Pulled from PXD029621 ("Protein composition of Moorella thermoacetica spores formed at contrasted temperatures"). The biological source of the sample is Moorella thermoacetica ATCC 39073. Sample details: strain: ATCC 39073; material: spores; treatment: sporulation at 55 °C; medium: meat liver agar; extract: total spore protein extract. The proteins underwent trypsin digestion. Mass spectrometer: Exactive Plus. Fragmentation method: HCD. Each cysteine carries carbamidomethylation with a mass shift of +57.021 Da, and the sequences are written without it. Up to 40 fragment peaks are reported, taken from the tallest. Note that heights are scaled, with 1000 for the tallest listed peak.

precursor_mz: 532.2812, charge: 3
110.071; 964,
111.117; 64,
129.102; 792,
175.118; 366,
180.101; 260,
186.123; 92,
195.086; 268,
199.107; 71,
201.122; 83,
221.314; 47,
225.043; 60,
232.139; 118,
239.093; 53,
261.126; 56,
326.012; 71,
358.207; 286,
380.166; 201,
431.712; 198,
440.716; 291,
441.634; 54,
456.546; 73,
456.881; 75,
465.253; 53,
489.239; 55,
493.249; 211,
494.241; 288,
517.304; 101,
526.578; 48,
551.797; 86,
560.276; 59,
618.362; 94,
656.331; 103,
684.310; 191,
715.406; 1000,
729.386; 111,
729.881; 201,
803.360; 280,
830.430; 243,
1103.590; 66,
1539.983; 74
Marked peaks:
m/z 175.118: y1 +R
m/z 517.304: y4 +KVD
m/z 618.362: y5 +T
m/z 715.406: y6 +P
m/z 358.207: y6^2
m/z 830.430: y7 +D
m/z 551.797: y10^2 +SGK
m/z 729.386: y15^2
m/z 195.086: b2 +HG
m/z 380.166: b5 +GGA
m/z 493.249: b6 +L
m/z 440.716: b10^2
m/z 489.239: b11^2 +P
m/z 431.712: b10-H2O^2
m/z 465.253: a6
m/z 186.123: internal GK
m/z 199.107: internal PT
m/z 201.122: internal LS
m/z 110.071: imm. H
Call: HGGGALSGKDPTKVDR
Conf.: 99%
Calculated mass: 1593.8223 Da
Backbone bonds with an ion: 9 of 15
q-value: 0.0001
Precursor neutral mass: 1593.822 Da